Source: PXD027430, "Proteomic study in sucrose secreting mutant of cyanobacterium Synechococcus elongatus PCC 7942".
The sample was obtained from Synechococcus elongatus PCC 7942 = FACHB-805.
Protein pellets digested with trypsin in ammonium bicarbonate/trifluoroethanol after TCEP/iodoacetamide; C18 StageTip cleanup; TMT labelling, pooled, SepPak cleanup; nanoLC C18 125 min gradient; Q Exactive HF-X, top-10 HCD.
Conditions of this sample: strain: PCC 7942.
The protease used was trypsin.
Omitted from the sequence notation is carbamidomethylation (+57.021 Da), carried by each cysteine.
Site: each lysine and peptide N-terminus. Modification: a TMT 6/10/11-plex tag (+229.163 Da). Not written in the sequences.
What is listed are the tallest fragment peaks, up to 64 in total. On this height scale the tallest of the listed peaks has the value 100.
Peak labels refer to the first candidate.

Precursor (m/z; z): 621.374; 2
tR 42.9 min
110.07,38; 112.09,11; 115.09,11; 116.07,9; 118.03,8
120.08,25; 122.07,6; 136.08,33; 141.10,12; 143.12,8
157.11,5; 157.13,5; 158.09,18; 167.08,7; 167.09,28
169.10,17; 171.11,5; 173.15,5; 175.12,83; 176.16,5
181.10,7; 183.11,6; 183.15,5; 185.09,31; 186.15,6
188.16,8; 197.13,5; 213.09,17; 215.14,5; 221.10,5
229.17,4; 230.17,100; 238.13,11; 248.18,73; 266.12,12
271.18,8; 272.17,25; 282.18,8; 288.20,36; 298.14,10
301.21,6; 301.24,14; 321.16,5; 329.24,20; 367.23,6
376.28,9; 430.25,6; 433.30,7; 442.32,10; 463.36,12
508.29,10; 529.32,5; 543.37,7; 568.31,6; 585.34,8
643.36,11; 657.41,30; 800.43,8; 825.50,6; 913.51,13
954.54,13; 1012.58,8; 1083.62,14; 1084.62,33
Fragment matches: y1 +R at 175.12 | y2 +I at 288.20 | y5 +PAE at 585.34 | y7 +TN at 800.43 | y8 +L at 913.51 | b1 +V at 329.24 | b2 +L at 442.32 | b3 +T at 543.37 | b4 +N at 657.41 | b6 +PA at 825.50 | b7 +E at 954.54 | y1-H2O at 157.11 | y1-NH3 at 158.09 | y2-NH3 at 271.18 | y5-NH3 at 568.31 | a1 at 301.24 | internal PAE at 298.14 | Imm-R-NH3 at 112.09 | intact tag at 230.17
Proposed peptide: VLTNPAEIR (high)
Theoretical neutral mass: 1240.7342 Da
Cleavages seen: 7 of 8
Source protein: NAD(P)H-quinone oxidoreductase subunit K (ndhK, Q31P08)
Location: 2-10
Measured neutral mass: 1240.733 Da
Order taken from the database: P5-A6